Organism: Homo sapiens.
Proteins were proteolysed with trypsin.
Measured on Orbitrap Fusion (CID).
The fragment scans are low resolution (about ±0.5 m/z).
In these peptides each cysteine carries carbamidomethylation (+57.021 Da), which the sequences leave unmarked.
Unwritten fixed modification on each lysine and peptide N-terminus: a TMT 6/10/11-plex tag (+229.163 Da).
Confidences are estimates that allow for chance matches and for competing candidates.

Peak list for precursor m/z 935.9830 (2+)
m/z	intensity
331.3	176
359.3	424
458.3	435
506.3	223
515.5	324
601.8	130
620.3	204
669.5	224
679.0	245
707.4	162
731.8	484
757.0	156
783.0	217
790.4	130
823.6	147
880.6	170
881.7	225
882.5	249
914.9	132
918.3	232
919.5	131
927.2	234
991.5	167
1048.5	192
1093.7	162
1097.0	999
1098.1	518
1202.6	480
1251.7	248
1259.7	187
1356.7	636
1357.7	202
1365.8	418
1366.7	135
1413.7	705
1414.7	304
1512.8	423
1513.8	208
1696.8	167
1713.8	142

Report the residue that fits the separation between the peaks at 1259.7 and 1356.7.
The two peaks differ by 97.0; this matches proline (P), residue mass 97.1.

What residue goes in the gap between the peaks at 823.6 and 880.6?
The gap equals 57.0 and corresponds to glycine (G), which has a residue mass of 57.0.

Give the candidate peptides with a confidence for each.
EVGPGPGGGGSGINPAYR
Match confidence: firm

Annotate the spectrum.
1413.7 [y16]; 1356.7 [y15]; 1202.6 [y13]; 458.3 [b2]; 359.3 [b1]; 1512.8 [y17]; 1365.8 [b14]; 515.5 [b3]; 1414.7 [y16 13C]; 1251.7 [b13]; 679.0 [y15²⁺]; 927.2 [precursor-H2O²⁺]; 669.5 [b5]; 506.3 [y4]; 1513.8 [y17 13C]; 620.3 [y5]; 1357.7 [y15 13C]; 1048.5 [y11]; 1259.7 [y14]; 331.3 [a1]; 880.6 [b8]; 1696.8 [b17]; 991.5 [y10]; 707.4 [y16²⁺]; 757.0 [y17²⁺]; 823.6 [b7]; 1366.7 [b14 13C]; 601.8 [y13²⁺]; 790.4 [y7]